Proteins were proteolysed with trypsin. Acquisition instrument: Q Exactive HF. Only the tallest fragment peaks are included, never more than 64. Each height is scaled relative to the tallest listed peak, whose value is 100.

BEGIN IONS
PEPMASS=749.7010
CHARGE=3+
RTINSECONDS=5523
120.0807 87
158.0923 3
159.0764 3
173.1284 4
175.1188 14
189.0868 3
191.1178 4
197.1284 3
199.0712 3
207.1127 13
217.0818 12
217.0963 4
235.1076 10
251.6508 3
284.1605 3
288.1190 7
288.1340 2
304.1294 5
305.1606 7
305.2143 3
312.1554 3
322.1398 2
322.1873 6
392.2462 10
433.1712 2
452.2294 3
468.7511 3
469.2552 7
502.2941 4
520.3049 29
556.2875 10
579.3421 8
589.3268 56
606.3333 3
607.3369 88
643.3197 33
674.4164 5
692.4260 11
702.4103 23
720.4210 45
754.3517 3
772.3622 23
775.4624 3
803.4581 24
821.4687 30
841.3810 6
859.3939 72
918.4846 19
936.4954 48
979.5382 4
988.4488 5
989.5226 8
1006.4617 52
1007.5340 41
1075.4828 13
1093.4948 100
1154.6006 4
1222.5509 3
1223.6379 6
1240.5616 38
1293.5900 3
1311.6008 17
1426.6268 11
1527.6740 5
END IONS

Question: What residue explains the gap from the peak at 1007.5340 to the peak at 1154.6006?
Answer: The gap is 147.0666, which matches phenylalanine (F), residue mass 147.0684.

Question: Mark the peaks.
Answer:
ion	m/z
y1 +R	175.12
y2 +F	322.19
y3 +F	469.26
y4 +S	556.29
y5 +S	643.32
y6 +E	772.36
y7 +S	859.39
y8 +F	1006.46
y9 +S	1093.49
y10 +F	1240.56
y11 +A	1311.60
y12 +N(deam)	1426.63
y13 +T	1527.67
b1 +(tmtpro)-S	392.25
b2 +Q	520.30
b3 +S	607.34
b4 +L	720.42
b5 +T	821.47
b6 +N(deam)	936.50
b7 +A	1007.53
b8 +F	1154.60
y1-NH3	158.09
y2-NH3	305.16
y3-NH3	452.23
y6-H2O	754.35
y7-H2O	841.38
y8-H2O	988.45
y9-H2O	1075.48
y10-H2O	1222.55
y11-H2O	1293.59
b2-H2O	502.29
b3-H2O	589.33
b4-H2O	702.41
b5-H2O	803.46
b6-H2O	918.48
b7-H2O	989.52
a3	579.34
a4	692.43
a7	979.54
TN(deam)-CO internal	189.09
TN(deam)-H2O internal	199.07
FS-CO internal	207.11
TN(deam) internal	217.08
FS-H2O internal	217.10
FS internal	235.11
TN(deam)A internal	288.12
SFS-H2O internal	304.13
SFS internal	322.14
imm(F)	120.08
cleaved tag	305.21

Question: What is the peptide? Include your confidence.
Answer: (tmtpro)-SQSLTN(deam)AFSFSESSFFR [confident]

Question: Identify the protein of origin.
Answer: Synapsin-2 (Syn2, Q63537), residues 544 to 560.

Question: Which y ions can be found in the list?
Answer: y1, y2, y3, y4, y5, y6, y7, y8, y9, y10, y11, y12 and y13.

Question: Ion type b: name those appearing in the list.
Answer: b1, b2, b3, b4, b5, b6, b7 and b8.